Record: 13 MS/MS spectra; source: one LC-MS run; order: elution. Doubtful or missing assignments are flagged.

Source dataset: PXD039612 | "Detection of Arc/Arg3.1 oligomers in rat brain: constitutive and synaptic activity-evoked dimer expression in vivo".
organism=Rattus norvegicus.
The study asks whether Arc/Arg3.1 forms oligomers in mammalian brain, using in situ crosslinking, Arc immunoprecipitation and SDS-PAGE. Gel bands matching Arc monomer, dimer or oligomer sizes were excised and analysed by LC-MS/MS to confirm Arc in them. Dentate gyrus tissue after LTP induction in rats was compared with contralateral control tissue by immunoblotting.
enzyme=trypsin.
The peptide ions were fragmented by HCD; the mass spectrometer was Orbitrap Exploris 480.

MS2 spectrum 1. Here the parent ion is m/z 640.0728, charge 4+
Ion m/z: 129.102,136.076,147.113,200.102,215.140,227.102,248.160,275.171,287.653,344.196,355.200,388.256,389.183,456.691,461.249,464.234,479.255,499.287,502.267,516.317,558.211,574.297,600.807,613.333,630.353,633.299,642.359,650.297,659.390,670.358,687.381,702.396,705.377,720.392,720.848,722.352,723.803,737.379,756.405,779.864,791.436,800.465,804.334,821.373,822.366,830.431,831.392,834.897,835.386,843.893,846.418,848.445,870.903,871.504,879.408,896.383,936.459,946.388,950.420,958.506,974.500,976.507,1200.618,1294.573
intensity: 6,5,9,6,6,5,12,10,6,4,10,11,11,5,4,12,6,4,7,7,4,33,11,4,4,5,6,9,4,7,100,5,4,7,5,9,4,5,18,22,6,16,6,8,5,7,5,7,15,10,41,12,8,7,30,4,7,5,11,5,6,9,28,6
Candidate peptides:
#1 (+57.02)-KPYQLIAQDNEPEKPVADSETK (45%)
#2 K(+57.02)PYQLIAQDNEPEKPVADSETK (20%)
Explained peaks for the leading candidate: 147.113 [y1+]; 248.160 [y2+]; 464.234 [y4+]; 650.297 [y6+]; 846.418 [y8+]; 1200.618 [y11+]; 600.807 [y11++]; 722.352 [y13++]; 779.864 [y14++]; 843.893 [y15++]; 879.408 [y16++]; 574.297 [b4+]; 287.653 [b4++]; 687.381 [b5+]; 344.196 [b5++]; 800.465 [b6+]; 871.504 [b7+]; 129.102 [y1-H2O+]; 835.386 [y15-NH3++]; 870.903 [y16-NH3++]; 670.358 [b5-NH3+]; 659.390 [a5+]; 200.102 [internal AQ]; 227.102 [internal EP]; 355.200 [internal PEK]; 389.183 [internal PYQ]; 502.267 [internal PYQL]; 136.076 [Imm-Y]

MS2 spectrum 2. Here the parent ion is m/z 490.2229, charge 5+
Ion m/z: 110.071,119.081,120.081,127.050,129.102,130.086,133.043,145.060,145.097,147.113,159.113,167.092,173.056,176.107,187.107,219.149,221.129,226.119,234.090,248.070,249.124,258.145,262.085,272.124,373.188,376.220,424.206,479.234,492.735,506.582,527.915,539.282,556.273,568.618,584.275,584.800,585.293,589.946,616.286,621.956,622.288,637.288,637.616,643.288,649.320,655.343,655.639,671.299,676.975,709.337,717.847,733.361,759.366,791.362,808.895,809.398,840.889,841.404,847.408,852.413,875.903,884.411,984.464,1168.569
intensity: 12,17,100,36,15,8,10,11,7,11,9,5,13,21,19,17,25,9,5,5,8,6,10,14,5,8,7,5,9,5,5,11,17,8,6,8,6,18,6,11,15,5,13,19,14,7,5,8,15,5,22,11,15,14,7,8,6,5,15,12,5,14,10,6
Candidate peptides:
#1 GDVFTC(+57.02)SVM(+15.99)HEALHNH(+57.02)YTQK (75%)
Explained peaks: 147.113 [y1+]; 376.220 [y3+]; 539.282 [y4+]; 733.361 [y5+]; 847.408 [y6+]; 424.206 [y6++]; 984.464 [y7+]; 492.735 [y7++]; 1168.569 [y9+]; 584.800 [y9++]; 649.320 [y10++]; 717.847 [y11++]; 791.362 [y12++]; 527.915 [y12+++]; 840.889 [y13++]; 884.411 [y14++]; 589.946 [y14+++]; 643.288 [y15+++]; 676.975 [y16+++]; 173.056 [b2+]; 272.124 [b3+]; 129.102 [y1-H2O+]; 130.086 [y1-NH3+]; 258.145 [y2-NH3+]; 709.337 [y11-NH3++]; 759.366 [y12-CH4SO++]; 808.895 [y13-CH4SO++]; 852.413 [y14-CH4SO++]; 875.903 [y14-NH3++]; 145.060 [a2+]; 159.113 [internal SV-CO]; 187.107 [internal SV]; 221.129 [internal FT-CO]; 234.090 [internal TC(+57.02)-CO]; 248.070 [internal C(+57.02)S]; 249.124 [internal FT]; 262.085 [internal TC(+57.02)]; 110.071 [Imm-H]; 120.081 [Imm-F]; 133.043 [Imm-C(cam)]; 809.398 [y13-CH4SO++ iso1]

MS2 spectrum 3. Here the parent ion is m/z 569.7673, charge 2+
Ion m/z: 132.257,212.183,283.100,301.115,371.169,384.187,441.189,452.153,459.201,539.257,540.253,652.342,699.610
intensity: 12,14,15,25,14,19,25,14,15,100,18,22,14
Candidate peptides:
#1 EGNWLPAAGSH (90%)
Explained peaks: 371.169 [y4+]; 539.257 [y6+]; 652.342 [y7+]; 301.115 [b3+]; 283.100 [b3-H2O+]; 384.187 [internal PAAGS]

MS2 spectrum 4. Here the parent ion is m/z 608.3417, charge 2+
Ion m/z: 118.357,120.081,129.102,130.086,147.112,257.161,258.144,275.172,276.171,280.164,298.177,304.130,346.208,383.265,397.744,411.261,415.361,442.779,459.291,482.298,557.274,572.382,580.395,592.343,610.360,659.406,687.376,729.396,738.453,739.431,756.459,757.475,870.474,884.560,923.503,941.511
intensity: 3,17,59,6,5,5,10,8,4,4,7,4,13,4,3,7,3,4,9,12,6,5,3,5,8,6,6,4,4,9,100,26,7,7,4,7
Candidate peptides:
#1 SN(-17.03)FKPSLLAQK (70%)
Explained peaks: 147.112 [y1+]; 275.172 [y2+]; 346.208 [y3+]; 459.291 [y4+]; 572.382 [y5+]; 659.406 [y6+]; 756.459 [y7+]; 884.560 [y8+]; 442.779 [y8++]; 557.274 [b5+]; 870.474 [b8+]; 941.511 [b9+]; 129.102 [y1-H2O+]; 130.086 [y1-NH3+]; 257.161 [y2-H2O+]; 258.144 [y2-NH3+]; 738.453 [y7-H2O+]; 739.431 [y7-NH3+]; 923.503 [b9-H2O+]; 304.130 [a3+]; 276.171 [internal FK]; 280.164 [internal PSL-H2O]; 298.177 [internal PSL]; 411.261 [internal PSLL]; 482.298 [internal PSLLA]; 610.360 [internal PSLLAQ]; 120.081 [Imm-F]

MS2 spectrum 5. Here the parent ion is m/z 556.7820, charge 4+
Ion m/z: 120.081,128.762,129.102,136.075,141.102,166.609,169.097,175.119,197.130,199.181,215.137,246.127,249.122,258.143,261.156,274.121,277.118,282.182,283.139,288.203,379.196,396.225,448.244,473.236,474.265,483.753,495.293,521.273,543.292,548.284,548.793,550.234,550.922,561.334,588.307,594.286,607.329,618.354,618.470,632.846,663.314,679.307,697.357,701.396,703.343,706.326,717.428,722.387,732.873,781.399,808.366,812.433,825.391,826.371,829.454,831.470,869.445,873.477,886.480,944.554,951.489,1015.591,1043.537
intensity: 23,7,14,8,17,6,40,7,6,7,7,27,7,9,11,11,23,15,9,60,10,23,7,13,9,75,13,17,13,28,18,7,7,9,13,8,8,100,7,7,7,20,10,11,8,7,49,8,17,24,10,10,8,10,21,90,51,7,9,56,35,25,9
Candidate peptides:
#1 C(+71.04)VFELPAENAKPHDVEINK (40%)
Explained peaks: 261.156 [y2+]; 951.489 [y8+]; 632.846 [y11++]; 697.357 [y12++]; 732.873 [y13++]; 781.399 [y14++]; 521.273 [y14+++]; 274.121 [b2+]; 550.234 [b4+]; 663.314 [b5+]; 129.102 [y1-H2O+]; 246.127 [a2+]; 120.081 [Imm-F]

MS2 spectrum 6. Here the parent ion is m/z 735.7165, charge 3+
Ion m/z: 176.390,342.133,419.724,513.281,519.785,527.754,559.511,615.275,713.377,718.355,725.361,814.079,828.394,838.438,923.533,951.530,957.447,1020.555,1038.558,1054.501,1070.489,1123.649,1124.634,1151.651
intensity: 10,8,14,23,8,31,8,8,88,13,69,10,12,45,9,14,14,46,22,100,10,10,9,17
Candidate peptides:
#1 RTSPAPDILSLPEDPC(+57.02)LGPR(+14.02) (35%)
Explained peaks: 713.377 [y6+]; 828.394 [y7+]; 957.447 [y8+]; 1054.501 [y9+]; 527.754 [y9++]; 513.281 [b5+]; 725.361 [b7+]; 838.438 [b8+]; 419.724 [b8++]; 951.530 [b9+]; 1038.558 [b10+]; 519.785 [b10++]; 1151.651 [b11+]; 1020.555 [b10-H2O+]; 923.533 [a9+]; 1123.649 [a11+]; 342.133 [internal PED]

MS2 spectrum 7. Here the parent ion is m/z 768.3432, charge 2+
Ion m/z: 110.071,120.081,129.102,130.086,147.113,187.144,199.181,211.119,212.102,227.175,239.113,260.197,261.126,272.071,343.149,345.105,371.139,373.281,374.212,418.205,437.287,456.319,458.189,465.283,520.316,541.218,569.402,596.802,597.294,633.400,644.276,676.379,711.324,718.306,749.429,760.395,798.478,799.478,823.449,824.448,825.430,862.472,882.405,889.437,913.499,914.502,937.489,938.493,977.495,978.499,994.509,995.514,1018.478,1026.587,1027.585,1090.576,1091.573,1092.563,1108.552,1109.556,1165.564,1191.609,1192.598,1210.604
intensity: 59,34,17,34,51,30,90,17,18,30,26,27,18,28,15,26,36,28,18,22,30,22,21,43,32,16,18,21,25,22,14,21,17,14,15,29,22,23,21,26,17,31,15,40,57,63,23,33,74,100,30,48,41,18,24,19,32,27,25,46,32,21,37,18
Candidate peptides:
#1 C(+57.02)Q(-17.03)VFEETQIGGER (40%)
Explained peaks: 418.205 [y4+]; 760.395 [y7+]; 889.437 [y8+]; 1018.478 [y9+]; 272.071 [b2+]; 371.139 [b3+]; 120.081 [Imm-F]

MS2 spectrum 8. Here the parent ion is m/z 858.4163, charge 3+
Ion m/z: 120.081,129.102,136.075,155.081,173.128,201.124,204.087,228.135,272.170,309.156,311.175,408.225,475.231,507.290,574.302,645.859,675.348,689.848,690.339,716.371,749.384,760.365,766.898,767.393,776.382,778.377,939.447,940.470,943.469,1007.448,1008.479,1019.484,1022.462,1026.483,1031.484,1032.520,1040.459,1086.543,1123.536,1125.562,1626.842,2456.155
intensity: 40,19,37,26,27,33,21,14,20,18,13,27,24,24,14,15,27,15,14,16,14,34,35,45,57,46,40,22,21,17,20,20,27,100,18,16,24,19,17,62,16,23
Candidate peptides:
#1 DFPGPPGEGSVPGPGVVSYTTVQDGR with an M+1 precursor (90%)
Explained peaks: 475.231 [y4+]; 574.302 [y5+]; 675.348 [y6+]; 776.382 [y7+]; 939.447 [y8+]; 1026.483 [y9+]; 1125.562 [y10+]; 689.848 [y13++]; 766.898 [y15++]; 1040.459 [b11+]; 1008.479 [y9-H2O+]; 1022.462 [b11-H2O+]; 155.081 [internal PG]; 173.128 [internal TV-CO]; 201.124 [internal TV]; 228.135 [internal VQ]; 309.156 [internal GPPG]; 311.175 [internal GPGV]; 408.225 [internal PGPGV]; 120.081 [Imm-F]; 136.075 [Imm-Y]; 767.393 [y15++ iso1]

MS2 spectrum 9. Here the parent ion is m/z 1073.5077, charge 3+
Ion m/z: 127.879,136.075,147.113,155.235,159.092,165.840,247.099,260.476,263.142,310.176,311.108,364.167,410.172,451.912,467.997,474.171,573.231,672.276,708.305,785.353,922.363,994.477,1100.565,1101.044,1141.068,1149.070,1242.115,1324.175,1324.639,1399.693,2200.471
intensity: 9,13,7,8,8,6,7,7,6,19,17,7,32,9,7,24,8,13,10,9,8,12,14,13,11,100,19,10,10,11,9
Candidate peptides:
#1 VYM(+15.99)YYWPGC(+57.02)EVEILGVR(+14.02)PTYC(+57.02)LEYK (25%)
#2 VYM(+15.99)YYWPGC(+57.02)EVEILGVRPTYC(+57.02)LE(+14.02)YK (10%)
Explained peaks for the leading candidate: 147.113 [y1+]; 310.176 [y2+]; 1399.693 [y11+]; 1149.070 [y19++]; 1242.115 [y20++]; 263.142 [b2+]; 410.172 [b3+]; 573.231 [b4+]; 922.363 [b6+]; 311.108 [internal YM(+15.99)]; 474.171 [internal YM(+15.99)Y]; 136.075 [Imm-Y]; 159.092 [Imm-W]

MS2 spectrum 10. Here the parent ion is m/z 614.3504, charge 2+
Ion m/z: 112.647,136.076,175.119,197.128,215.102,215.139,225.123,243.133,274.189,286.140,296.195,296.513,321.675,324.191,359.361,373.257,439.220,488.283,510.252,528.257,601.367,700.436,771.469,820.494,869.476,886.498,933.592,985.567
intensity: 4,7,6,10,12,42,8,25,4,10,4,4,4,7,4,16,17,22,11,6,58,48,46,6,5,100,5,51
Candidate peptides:
#1 ELVDAVLDVVR (99%)
Explained peaks: 175.119 [y1+]; 274.189 [y2+]; 373.257 [y3+]; 488.283 [y4+]; 601.367 [y5+]; 700.436 [y6+]; 771.469 [y7+]; 886.498 [y8+]; 985.567 [y9+]; 243.133 [b2+]; 869.476 [y8-NH3+]; 225.123 [b2-H2O+]; 324.191 [b3-H2O+]; 439.220 [b4-H2O+]; 510.252 [b5-H2O+]; 215.139 [a2+]; 215.102 [internal VD]; 286.140 [internal VDA]

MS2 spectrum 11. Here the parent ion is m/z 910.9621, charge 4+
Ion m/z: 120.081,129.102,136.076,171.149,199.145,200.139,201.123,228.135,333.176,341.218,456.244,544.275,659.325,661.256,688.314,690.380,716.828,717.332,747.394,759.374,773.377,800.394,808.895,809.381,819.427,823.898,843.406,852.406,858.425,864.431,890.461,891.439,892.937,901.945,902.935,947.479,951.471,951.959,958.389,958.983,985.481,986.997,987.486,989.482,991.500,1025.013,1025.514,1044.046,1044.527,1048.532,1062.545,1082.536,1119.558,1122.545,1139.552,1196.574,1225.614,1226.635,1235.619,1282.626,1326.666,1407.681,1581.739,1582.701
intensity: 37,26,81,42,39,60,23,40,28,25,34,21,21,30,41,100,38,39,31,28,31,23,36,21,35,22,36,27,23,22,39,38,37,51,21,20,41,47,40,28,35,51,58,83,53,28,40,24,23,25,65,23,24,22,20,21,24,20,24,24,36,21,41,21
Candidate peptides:
#1 VKVENHYDFQD(+57.02)IASVVALTQTYATAEPFIDAK (20%)
#2 VKVENH(+57.02)YDFQDIASVVALTQTYATAEPFIDAK (20%)
#3 VK(+57.02)VENHYDFQDIASVVALTQTYATAEPFIDAK (15%)
#4 VKVENHYD(+57.02)FQDIASVVALTQTYATAEPFIDAK (10%)
Explained peaks for the leading candidate: 333.176 [y3+]; 690.380 [y6+]; 819.427 [y7+]; 890.461 [y8+]; 991.500 [y9+]; 1062.545 [y10+]; 1225.614 [y11+]; 1326.666 [y12+]; 1048.532 [y20++]; 985.481 [b8+]; 716.828 [b11++]; 773.377 [b12++]; 808.895 [b13++]; 852.406 [b14++]; 901.945 [b15++]; 951.471 [b16++]; 986.997 [b17++]; 129.102 [y1-H2O+]; 200.139 [y2-H2O+]; 201.123 [y2-NH3+]; 1044.527 [y10-H2O+]; 843.406 [b14-H2O++]; 892.937 [b15-H2O++]; 171.149 [internal VV-CO]; 199.145 [internal VV]; 544.275 [internal PFIDA]; 120.081 [Imm-F]; 136.076 [Imm-Y]; 717.332 [b11++ iso1]

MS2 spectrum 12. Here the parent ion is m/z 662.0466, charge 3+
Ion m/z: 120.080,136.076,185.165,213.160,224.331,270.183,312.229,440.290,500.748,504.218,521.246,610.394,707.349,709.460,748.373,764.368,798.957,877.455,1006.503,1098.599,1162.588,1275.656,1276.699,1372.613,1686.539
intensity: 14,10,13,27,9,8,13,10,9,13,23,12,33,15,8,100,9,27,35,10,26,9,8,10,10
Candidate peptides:
#1 LVVIGAGVIGVELGSVW(+31.99)QR (85%)
Explained peaks: 521.246 [y3+]; 707.349 [y5+]; 764.368 [y6+]; 877.455 [y7+]; 1006.503 [y8+]; 1162.588 [y10+]; 1275.656 [y11+]; 213.160 [b2+]; 312.229 [b3+]; 610.394 [b7+]; 709.460 [b8+]; 504.218 [y3-NH3+]; 185.165 [a2+]; 270.183 [internal VIG]

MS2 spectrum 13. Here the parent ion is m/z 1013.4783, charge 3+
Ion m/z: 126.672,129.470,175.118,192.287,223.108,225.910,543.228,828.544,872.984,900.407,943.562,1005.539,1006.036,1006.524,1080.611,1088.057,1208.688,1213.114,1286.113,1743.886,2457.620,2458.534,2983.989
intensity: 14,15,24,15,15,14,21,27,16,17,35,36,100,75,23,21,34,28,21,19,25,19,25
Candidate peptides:
#1 GC(+57.02)SYFYSYPAVC(+57.02)DFLQHN(+0.98)NLLSILR (80%)
#2 GC(+57.02)SYFYSYPAVC(+57.02)DFLQHNN(+0.98)LLSILR (10%)
Explained peaks for the leading candidate: 175.118 [y1+]; 828.544 [y7+]; 943.562 [y8+]; 1080.611 [y9+]; 1208.688 [y10+]; 1743.886 [y14+]; 1006.036 [y17++]; 1286.113 [y21++]; 543.228 [internal PAVC(+57.02)D]